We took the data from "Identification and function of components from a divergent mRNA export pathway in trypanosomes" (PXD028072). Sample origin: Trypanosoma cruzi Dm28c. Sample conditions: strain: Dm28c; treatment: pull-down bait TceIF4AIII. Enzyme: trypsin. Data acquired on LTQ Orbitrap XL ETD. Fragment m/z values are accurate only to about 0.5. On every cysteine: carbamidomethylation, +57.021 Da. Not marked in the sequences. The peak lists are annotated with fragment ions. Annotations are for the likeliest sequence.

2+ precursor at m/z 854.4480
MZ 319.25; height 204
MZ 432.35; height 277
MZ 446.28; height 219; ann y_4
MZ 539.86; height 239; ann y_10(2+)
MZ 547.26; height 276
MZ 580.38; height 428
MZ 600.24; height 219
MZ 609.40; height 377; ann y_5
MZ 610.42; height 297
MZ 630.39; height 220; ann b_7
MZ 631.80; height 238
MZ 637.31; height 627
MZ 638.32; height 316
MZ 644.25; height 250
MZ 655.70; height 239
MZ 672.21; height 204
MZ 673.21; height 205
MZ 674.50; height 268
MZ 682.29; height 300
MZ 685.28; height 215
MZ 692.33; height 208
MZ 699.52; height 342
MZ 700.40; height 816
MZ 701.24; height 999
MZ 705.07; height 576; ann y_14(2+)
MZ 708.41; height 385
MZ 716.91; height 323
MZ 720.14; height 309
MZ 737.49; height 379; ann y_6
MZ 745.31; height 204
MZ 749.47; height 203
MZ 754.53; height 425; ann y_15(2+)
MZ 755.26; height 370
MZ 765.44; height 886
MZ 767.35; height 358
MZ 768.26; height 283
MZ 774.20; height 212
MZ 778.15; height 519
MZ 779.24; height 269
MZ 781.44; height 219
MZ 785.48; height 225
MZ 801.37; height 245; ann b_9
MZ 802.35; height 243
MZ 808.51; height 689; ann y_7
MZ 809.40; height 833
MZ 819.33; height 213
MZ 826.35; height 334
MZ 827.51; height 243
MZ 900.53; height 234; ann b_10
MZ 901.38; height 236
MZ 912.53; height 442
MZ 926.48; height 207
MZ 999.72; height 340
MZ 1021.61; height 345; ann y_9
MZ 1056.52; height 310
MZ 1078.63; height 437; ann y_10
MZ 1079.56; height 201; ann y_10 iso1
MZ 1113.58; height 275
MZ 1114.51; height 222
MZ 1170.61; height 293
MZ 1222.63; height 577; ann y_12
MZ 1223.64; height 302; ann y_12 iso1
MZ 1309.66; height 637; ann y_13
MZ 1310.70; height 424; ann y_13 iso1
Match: TVVVSGSGNVAQYAVEK (confidence 99%)
PTMs: none
Bonds covered: 11 of 16
Organism: Trypanosoma cruzi